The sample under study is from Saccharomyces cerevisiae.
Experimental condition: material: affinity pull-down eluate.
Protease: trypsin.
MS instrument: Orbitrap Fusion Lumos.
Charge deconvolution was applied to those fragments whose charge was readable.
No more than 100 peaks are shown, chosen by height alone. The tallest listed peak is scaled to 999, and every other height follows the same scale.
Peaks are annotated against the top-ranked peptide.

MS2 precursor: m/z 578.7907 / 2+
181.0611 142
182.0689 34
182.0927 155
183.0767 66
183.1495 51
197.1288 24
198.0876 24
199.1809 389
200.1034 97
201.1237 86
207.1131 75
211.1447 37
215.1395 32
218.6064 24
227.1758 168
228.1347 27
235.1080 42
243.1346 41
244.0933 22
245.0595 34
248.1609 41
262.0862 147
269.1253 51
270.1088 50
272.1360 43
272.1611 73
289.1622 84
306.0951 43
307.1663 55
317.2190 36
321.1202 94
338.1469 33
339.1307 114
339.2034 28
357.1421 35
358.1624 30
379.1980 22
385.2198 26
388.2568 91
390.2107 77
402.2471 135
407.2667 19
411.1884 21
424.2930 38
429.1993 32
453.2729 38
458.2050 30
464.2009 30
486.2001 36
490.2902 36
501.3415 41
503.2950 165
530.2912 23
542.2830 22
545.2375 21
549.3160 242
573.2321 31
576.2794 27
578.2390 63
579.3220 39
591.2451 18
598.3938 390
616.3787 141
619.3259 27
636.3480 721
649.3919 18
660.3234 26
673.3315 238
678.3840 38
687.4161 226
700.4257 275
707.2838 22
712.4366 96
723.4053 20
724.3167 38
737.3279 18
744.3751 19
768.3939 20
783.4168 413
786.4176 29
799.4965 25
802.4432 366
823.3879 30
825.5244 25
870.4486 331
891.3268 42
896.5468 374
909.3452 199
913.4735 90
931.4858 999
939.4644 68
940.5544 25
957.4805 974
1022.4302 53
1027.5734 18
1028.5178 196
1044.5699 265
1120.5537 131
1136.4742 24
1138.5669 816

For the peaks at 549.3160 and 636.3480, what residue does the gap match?
The spacing of 87.0320 matches serine (S), whose residue mass is 87.0320.

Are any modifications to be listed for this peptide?
None.

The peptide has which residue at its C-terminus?
Arginine [R].

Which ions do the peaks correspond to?
y2 289.1622; y3 402.2471; y4 549.3160; y5 636.3480; y6 783.4168; y7 870.4486; y8 957.4805; y9 1028.5178; b2 200.1034; y2-17 272.1360; y3-17 385.2198; y5-17 619.3259; y8-18 939.4644; b2-18 182.0927; b2-17 183.0767; b3-18 269.1253; b3-17 270.1088; b4-17 357.1421; b6-17 591.2451; b7-18 737.3279

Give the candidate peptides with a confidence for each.
QASSFSFLNR, 99%

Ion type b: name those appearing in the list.
b2.

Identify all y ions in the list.
y2, y3, y4, y5, y6, y7, y8 and y9.